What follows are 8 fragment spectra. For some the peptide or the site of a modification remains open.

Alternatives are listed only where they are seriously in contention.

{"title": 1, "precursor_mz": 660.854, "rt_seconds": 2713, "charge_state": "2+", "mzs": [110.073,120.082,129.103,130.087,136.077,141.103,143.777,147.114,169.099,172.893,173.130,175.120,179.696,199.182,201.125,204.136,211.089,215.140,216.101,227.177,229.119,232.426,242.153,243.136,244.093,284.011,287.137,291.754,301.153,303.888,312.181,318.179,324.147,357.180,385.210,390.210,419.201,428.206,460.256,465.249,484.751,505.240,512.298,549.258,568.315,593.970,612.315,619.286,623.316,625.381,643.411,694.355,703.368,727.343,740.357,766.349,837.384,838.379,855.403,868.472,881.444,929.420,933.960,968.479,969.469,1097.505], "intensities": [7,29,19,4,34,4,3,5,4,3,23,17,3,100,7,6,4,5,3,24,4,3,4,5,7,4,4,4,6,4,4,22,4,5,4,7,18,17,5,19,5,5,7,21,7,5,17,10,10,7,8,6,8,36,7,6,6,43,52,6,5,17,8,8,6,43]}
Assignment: [Gln->pyro-Glu]-QKLLQDFFNGK
Probability: 0.99
PTMs: cyclisation to pyroglutamate on the N-terminus
Bonds covered: 8 of 10
Observed mass: 1319.693 Da
Peak annotations:
F immonium: 120.082
y1-H2O: 129.103
y1-NH3: 130.087
y1: 147.114
y2: 204.136
y3-NH3: 301.153
y3: 318.179
internal-LQD: 357.180
y7-H2O 2+: 419.201
y7 2+: 428.206
y4: 465.249
y8 2+: 484.751
y5: 612.315
y6: 727.343
y7-H2O: 837.384
y7-NH3: 838.379
y7: 855.403
y8: 968.479

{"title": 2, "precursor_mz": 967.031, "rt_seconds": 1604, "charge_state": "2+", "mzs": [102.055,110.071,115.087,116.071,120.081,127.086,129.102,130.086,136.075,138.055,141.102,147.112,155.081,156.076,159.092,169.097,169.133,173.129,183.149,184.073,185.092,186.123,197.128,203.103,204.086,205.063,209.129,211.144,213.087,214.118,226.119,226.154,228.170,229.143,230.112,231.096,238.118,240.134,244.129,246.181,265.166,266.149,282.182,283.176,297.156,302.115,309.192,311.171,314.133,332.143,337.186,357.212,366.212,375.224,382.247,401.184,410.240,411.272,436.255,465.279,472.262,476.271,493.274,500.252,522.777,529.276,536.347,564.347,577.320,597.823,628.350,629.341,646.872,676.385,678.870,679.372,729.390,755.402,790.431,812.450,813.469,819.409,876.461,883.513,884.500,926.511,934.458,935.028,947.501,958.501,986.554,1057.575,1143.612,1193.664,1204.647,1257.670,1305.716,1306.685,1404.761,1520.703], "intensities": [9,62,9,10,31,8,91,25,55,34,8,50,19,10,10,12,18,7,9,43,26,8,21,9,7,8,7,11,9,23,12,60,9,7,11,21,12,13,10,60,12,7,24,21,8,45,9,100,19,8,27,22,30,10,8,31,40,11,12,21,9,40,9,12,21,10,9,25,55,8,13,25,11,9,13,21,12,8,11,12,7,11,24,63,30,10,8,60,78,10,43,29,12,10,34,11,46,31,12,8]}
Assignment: KPGM[Oxidation]VVTFAPVNVTTEVK
Probability: 0.95
PTMs: oxidation on M4
Bonds covered: 15 of 17
Observed mass: 1932.047 Da
Peak annotations:
E immonium: 102.055
F immonium: 120.081
y1-H2O: 129.102
y1-NH3: 130.086
y1: 147.112
b2-NH3: 209.129
b2: 226.154
y2-H2O: 228.170
y2: 246.181
b3-H2O: 265.166
b3-NH3: 266.149
b3: 283.176
internal-PGM[Oxidation]: 302.115
internal-PVN: 311.171
internal-TTE-H2O: 314.133
internal-TTE: 332.143
y3-H2O: 357.212
b4-CH4SO: 366.212
y3: 375.224
internal-PGM[Oxidation]V: 401.184
internal-PVNV: 410.240
b5-CH4SO: 465.279
y4: 476.271
internal-PGM[Oxidation]VV: 500.252
b10 2+: 522.777
b5: 529.276
b6-CH4SO: 564.347
y5: 577.320
b6: 628.350
b12 2+: 629.341
y6: 676.385
b13 2+: 678.870
b13 2+ iso1: 679.372
b7: 729.390
y7: 790.431
b8: 876.461
p-CH4SO 2+: 935.028
b9: 947.501
p-NH3 2+: 958.501
y9: 986.554
y10: 1057.575
b11: 1143.612
b12-CH4SO: 1193.664
y11: 1204.647
b12: 1257.670
y12: 1305.716
y13: 1404.761

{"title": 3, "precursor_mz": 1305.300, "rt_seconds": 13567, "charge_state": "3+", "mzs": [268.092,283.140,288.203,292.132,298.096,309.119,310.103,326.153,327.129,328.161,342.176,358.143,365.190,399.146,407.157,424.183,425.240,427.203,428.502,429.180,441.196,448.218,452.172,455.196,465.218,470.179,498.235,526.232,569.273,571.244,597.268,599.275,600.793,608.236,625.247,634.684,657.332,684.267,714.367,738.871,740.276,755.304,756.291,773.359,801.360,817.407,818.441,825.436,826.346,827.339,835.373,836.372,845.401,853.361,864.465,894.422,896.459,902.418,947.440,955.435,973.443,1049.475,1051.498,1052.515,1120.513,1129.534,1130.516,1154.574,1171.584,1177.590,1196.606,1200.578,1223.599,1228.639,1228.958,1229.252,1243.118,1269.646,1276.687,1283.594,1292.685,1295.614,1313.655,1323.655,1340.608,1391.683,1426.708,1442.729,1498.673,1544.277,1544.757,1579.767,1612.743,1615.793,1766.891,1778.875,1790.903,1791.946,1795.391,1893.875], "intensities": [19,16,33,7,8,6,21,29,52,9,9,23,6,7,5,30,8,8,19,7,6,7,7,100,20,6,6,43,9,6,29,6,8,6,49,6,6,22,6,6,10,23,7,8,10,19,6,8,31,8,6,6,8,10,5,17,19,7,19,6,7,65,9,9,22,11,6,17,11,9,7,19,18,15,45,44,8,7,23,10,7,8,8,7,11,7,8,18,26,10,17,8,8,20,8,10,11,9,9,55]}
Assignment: NDPPMEAAGFTAQVIILNHPGQISAGYAPVLDC[Carbamidomethyl]HTAH selected as M+1
Probability: 0.40
Also possible: NDPPMEAAGFTAQVIILN[Deamidated]HPGQISAGYAPVLDC[Carbamidomethyl]HTAH (0.25); NDPPMEAAGFTAQ[Deamidated]VIILNHPGQISAGYAPVLDC[Carbamidomethyl]HTAH (0.20)
Organism: Homo sapiens
Observed mass: 3912.878 Da (M+1 peak)
Peak annotations for the first candidate:
internal-PGQ: 283.140
b3-H2O: 309.119
b3-NH3: 310.103
internal-PPM: 326.153
b3: 327.129
y3: 328.161
internal-PME: 358.143
internal-LNH: 365.190
internal-C[Carbamidomethyl]HT: 399.146
b4-NH3: 407.157
b4: 424.183
internal-PVLD: 425.240
internal-PMEA: 429.180
internal-FTAQ: 448.218
internal-PPME: 455.196
y4: 465.218
internal-C[Carbamidomethyl]HTA: 470.179
internal-PPMEA: 526.232
internal-PPMEAA: 597.268
y5: 625.247
b6: 684.267
y6: 740.276
b7: 755.304
b8: 826.346
y7: 853.361
y18 2+: 947.440
y9: 1049.475
y10: 1120.513
y21 2+: 1129.534
y22-NH3 2+: 1177.590
b24-NH3 2+: 1243.118
y11: 1283.594
y12: 1340.608
y26 2+: 1391.683
y14: 1498.673
y29 2+: 1544.277
y30 2+: 1579.767
y18: 1893.875

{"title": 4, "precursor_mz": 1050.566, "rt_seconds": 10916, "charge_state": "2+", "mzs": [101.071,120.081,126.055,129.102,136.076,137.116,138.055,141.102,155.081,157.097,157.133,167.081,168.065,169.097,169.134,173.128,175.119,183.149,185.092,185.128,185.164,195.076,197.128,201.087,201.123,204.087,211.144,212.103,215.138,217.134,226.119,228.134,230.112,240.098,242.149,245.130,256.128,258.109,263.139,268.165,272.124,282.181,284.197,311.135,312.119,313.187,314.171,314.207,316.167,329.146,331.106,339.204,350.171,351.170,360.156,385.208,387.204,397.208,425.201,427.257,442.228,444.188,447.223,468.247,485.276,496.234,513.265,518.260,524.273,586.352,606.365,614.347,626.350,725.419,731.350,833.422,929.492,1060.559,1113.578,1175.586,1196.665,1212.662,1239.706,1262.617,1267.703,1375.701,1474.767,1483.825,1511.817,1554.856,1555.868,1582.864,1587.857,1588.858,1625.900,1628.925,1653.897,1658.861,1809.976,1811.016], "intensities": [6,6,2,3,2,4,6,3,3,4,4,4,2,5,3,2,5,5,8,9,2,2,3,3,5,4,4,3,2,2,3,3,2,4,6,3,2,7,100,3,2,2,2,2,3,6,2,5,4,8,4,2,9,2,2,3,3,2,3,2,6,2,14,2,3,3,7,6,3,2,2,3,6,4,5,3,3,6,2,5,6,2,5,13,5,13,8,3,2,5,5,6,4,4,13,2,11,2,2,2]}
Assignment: ALQEALVLSDRAPFAAPSPF
Probability: 0.99
PTMs: none
Bonds covered: 16 of 19
Organism: Homo sapiens
Observed mass: 2099.117 Da
Peak annotations:
Q immonium: 101.071
F immonium: 120.081
internal-AP-CO: 141.102
internal-PS-CO: 157.097
a2: 157.133
internal-PS-H2O: 167.081
internal-AP: 169.097
internal-LS-CO: 173.128
internal-PS: 185.092
b2: 185.128
internal-EA: 201.087
internal-LS: 201.123
internal-QE-CO: 230.112
internal-QE-H2O: 240.098
internal-LQ: 242.149
y2-H2O: 245.130
internal-APS: 256.128
internal-QE: 258.109
y2: 263.139
internal-ALV: 284.197
internal-QEA-H2O: 311.135
b3: 313.187
internal-EAL: 314.171
internal-APF: 316.167
internal-QEA: 329.146
y3: 350.171
internal-APFA: 387.204
b4-NH3: 425.201
b4: 442.228
y4: 447.223
b5: 513.265
y5: 518.260
b6: 626.350
b7: 725.419
y8: 833.422
y10: 1060.559
y11: 1175.586
b11: 1196.665
a12: 1239.706
y12: 1262.617
b12: 1267.703
y13: 1375.701
y14: 1474.767
a14: 1483.825
b14: 1511.817
a15: 1554.856
a15 iso1: 1555.868
b15: 1582.864
y15: 1587.857
y15 iso1: 1588.858
a16: 1625.900
b16: 1653.897

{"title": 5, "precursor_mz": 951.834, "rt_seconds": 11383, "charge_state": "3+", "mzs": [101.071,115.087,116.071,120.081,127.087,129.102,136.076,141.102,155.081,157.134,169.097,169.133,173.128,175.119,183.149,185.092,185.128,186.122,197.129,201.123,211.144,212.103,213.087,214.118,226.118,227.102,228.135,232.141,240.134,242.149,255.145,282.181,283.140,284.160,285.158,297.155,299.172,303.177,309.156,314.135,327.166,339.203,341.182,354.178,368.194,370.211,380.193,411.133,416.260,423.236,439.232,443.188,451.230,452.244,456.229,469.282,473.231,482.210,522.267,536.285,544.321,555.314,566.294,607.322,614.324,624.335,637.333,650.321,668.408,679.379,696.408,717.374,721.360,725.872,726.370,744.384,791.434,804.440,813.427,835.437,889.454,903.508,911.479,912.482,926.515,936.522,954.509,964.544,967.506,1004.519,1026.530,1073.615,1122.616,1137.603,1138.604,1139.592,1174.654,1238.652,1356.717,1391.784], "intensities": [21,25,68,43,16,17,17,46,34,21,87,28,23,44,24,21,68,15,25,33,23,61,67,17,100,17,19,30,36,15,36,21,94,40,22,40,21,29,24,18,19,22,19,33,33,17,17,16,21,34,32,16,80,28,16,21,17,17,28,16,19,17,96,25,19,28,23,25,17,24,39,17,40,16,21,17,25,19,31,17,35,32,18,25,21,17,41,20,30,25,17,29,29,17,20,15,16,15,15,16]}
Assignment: ALANVNIGSLIC[Carbamidomethyl]NVGAGGPAPAAGAAPAGGPAP
Probability: 0.90
PTMs: carbamidomethylation on C12
Bonds covered: 10 of 32
Organism: Homo sapiens
Observed mass: 2852.480 Da
Peak annotations:
y1: 116.071
a2: 157.134
y2-H2O: 169.097
b2: 185.128
y3: 284.160
y4: 341.182
b4: 370.211
b5-NH3: 452.244
b5: 469.282
y7: 566.294
y8: 637.333
a7: 668.408
b7-NH3: 679.379
b7: 696.408
b10-NH3: 936.522
y13: 1004.519

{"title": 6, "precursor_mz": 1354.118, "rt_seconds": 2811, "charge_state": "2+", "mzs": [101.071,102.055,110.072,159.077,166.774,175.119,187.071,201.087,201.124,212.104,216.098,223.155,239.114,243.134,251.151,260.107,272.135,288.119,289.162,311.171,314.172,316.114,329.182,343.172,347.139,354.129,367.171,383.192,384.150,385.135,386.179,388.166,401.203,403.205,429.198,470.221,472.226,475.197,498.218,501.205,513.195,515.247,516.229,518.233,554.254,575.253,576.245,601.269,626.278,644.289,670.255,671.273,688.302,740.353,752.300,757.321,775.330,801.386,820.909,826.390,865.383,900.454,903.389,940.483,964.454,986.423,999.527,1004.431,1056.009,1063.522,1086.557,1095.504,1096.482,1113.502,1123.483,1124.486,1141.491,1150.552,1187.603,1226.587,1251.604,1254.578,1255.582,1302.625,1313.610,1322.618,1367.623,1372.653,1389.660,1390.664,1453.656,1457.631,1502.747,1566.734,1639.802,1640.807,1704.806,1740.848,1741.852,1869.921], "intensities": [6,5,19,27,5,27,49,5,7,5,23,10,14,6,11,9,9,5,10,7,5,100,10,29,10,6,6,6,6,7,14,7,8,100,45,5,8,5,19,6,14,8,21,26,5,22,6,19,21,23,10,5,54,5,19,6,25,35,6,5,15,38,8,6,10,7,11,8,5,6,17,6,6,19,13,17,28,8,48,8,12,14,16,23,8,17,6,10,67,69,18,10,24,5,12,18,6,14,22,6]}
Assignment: DAELSQMQTHISDTSVVLSM[Oxidation]DNNR
Probability: 0.99
PTMs: oxidation on M20
Bonds covered: 20 of 23
Observed mass: 2706.221 Da
Peak annotations:
Q immonium: 101.071
E immonium: 102.055
H immonium: 110.072
a2: 159.077
y1: 175.119
b2: 187.071
internal-AE: 201.087
internal-LS: 201.124
internal-SQ: 216.098
internal-HI-CO: 223.155
internal-TH: 239.114
internal-EL: 243.134
internal-HI: 251.151
internal-QM: 260.107
y2-NH3: 272.135
a3: 288.119
y2: 289.162
internal-LSQ-H2O: 311.171
internal-AEL: 314.172
b3: 316.114
internal-LSQ: 329.182
internal-SQM: 347.139
internal-QTH: 367.171
y3-NH3: 386.179
internal-QMQ: 388.166
a4: 401.203
y3: 403.205
b4: 429.198
internal-SQMQ: 475.197
b5-H2O: 498.218
y4-NH3: 501.205
b5: 516.229
y4: 518.233
y5-CH4SO: 601.269
b6-H2O: 626.278
b6: 644.289
y6-CH4SO: 688.302
y6: 752.300
b7-H2O: 757.321
b7: 775.330
y7-CH4SO: 801.386
y7: 865.383
y8-CH4SO: 900.454
b8: 903.389
y8: 964.454
b9-H2O: 986.423
y9-CH4SO: 999.527
b9: 1004.431
y9: 1063.522
y10-CH4SO: 1086.557
b20 2+: 1095.504
a10: 1113.502
b10-H2O: 1123.483
b10-H2O iso1: 1124.486
b10: 1141.491
y10: 1150.552
y11-CH4SO: 1187.603
a11: 1226.587
y11: 1251.604
b11: 1254.578
b11 iso1: 1255.582
y12-CH4SO: 1302.625
y13-CH4SO: 1389.660
y13-CH4SO iso1: 1390.664
y13: 1453.656
y14-CH4SO: 1502.747
y14: 1566.734
y15-CH4SO: 1639.802
y15-CH4SO iso1: 1640.807
y16-CH4SO: 1740.848
y16-CH4SO iso1: 1741.852

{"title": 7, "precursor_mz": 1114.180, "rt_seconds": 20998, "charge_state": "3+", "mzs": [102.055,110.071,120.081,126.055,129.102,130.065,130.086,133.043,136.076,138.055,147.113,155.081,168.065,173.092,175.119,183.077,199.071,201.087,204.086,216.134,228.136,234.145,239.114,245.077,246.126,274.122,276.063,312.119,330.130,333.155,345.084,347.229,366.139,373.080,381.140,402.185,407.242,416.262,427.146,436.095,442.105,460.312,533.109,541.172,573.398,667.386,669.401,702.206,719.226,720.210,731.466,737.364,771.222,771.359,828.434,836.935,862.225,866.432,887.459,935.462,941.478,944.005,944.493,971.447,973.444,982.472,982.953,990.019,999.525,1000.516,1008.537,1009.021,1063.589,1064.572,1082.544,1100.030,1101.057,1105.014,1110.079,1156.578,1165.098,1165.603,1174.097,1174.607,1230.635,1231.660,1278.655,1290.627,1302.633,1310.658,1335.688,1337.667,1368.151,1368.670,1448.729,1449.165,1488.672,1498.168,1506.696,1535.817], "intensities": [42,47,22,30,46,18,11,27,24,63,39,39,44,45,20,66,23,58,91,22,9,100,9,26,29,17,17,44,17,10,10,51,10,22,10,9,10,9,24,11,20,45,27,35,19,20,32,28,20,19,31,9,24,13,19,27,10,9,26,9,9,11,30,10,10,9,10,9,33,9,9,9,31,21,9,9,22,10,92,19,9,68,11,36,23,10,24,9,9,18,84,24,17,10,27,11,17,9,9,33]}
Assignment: [Acetyl]-C[Carbamidomethyl]ENC[Carbamidomethyl]DC[Carbamidomethyl]LQGFQLTHSLGGGTGSGMGTLLISK
Probability: 0.90
PTMs: acetylation on the N-terminus, carbamidomethylation on C1, carbamidomethylation on C4 and carbamidomethylation on C6
Bonds covered: 17 of 30
Organism: Homo sapiens
Observed mass: 3339.518 Da
Peak annotations:
E immonium: 102.055
H immonium: 110.071
F immonium: 120.081
y1-H2O: 129.102
y1-NH3: 130.086
C(cam) immonium: 133.043
y1: 147.113
y2-H2O: 216.134
internal-LGG: 228.136
y2: 234.145
internal-QGF: 333.155
y3: 347.229
internal-C[Carbamidomethyl]DC[Carbamidomethyl]: 436.095
y4: 460.312
y5: 573.398
y7: 731.466
y18-NH3 2+: 828.434
y18 2+: 836.935
y19 2+: 887.459
y20 2+: 944.005
y21-NH3 2+: 999.525
y11: 1063.589
y23-H2O 2+: 1101.057
y23 2+: 1110.079
y24-H2O 2+: 1165.098
y24-NH3 2+: 1165.603
y24 2+: 1174.097
y25 2+: 1230.635
y14: 1278.655
y26 2+: 1310.658
y15: 1335.688
y17: 1535.817

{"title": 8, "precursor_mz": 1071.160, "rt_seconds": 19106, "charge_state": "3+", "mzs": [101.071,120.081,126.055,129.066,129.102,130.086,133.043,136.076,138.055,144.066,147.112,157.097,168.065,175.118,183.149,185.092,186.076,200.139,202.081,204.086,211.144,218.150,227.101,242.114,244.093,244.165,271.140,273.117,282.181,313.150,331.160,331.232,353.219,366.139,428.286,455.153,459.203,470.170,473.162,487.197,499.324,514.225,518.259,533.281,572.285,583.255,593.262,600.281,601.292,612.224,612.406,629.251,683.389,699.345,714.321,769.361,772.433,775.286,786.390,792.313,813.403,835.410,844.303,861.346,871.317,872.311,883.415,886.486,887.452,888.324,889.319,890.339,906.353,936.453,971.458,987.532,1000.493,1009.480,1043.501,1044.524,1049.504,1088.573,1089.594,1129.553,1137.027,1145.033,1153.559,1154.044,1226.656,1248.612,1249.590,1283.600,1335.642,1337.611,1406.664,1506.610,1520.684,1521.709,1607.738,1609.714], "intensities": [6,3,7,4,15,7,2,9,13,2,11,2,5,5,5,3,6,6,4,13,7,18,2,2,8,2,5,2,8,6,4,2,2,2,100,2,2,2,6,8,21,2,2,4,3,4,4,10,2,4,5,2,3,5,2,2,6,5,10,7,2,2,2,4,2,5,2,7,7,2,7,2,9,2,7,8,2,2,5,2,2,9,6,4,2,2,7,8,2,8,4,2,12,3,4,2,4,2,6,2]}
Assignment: GVNENDYNPGSMNIVSNASC[Carbamidomethyl]TTNC[Carbamidomethyl]LAPLAK
Probability: 0.90
PTMs: carbamidomethylation on C20 and carbamidomethylation on C24
Bonds covered: 20 of 29
Organism: Homo sapiens
Observed mass: 3210.458 Da
Peak annotations:
a2: 129.102
y1-NH3: 130.086
C(cam) immonium: 133.043
Y immonium: 136.076
y1: 147.112
b2: 157.097
internal-PL-CO: 183.149
y2-H2O: 200.139
internal-SN: 202.081
internal-PL: 211.144
y2: 218.150
internal-PGS: 242.114
internal-NE: 244.093
b3: 271.140
internal-SNA: 273.117
internal-LAP: 282.181
y3: 331.232
internal-APLA: 353.219
y4: 428.286
internal-NC[Carbamidomethyl]LA: 459.203
internal-NEND: 473.162
internal-PGSMN: 487.197
y5: 499.324
b5: 514.225
internal-PGSMNI: 600.281
b6-NH3: 612.224
y6: 612.406
b6: 629.251
y7: 772.433
b7-NH3: 775.286
b7: 792.313
y8: 886.486
b8-NH3: 889.319
b8: 906.353
y9: 987.532
y10: 1088.573
y22-NH3 2+: 1145.033
y22 2+: 1153.559
y11: 1248.612
y24-NH3 2+: 1283.600
y12: 1335.642
y13: 1406.664
y15: 1607.738

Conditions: Taxonomy: Homo sapiens. Fragmentation method: HCD.